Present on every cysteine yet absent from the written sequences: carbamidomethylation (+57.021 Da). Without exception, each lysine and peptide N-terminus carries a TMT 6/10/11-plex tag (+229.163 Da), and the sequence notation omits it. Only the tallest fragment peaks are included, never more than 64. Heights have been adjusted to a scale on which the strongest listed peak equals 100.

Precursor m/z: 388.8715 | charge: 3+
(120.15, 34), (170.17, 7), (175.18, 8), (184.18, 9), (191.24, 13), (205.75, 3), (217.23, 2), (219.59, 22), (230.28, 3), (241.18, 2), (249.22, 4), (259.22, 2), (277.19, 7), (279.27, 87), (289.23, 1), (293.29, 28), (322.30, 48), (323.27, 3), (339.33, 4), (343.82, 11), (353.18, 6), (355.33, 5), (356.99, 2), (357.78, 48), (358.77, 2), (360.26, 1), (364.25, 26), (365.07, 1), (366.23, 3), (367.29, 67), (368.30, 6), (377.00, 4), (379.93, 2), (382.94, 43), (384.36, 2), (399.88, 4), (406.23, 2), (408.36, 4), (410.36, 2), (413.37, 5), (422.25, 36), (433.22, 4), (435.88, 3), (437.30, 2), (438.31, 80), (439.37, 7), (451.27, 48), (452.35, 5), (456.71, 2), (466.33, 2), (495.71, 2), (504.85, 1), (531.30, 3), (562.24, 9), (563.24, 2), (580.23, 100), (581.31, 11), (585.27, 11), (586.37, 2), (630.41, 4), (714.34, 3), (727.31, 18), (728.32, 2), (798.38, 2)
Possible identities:
  HAFEEFR	almost certain, 99%
Modifications: only the fixed ones | Formula: C51[13C]4H78N13[15N]O14 | Theoretical neutral mass: 1163.5926 Da | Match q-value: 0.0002 | Source protein: Glia maturation factor beta (PAPYR_7412, A0ABQ8UG72) | Taxon: Paratrimastix pyriformis | Precursor neutral mass: 1163.593 Da
Matched peaks:
175.18,y1
322.30,y2
451.27,y3
580.23,y4
727.31,y5
364.25,y5(2+)
798.38,y6
399.88,y6(2+)
367.29,b1
184.18,b1(2+)
438.31,b2
219.59,b2(2+)
585.27,b3
293.29,b3(2+)
714.34,b4
357.78,b4(2+)
422.25,b5(2+)
495.71,b6(2+)
433.22,y3-18
339.33,a1
410.36,a2
382.94,p-18(3+)
120.15,imm(F)
368.30,b1 13C
439.37,b2 13C
452.35,y3 13C
581.31,y4 13C
586.37,b3 13C
728.32,y5 13C

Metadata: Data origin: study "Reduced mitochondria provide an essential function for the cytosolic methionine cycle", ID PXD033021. Organism(s): Paratrimastix pyriformis. Experimental condition: material: cells; tmt channels: differential centrifugation subcellular fractions (LOPIT). The digestion used trypsin. Acquisition: CID on Orbitrap Fusion. Fragment m/z values are accurate only to about 0.5.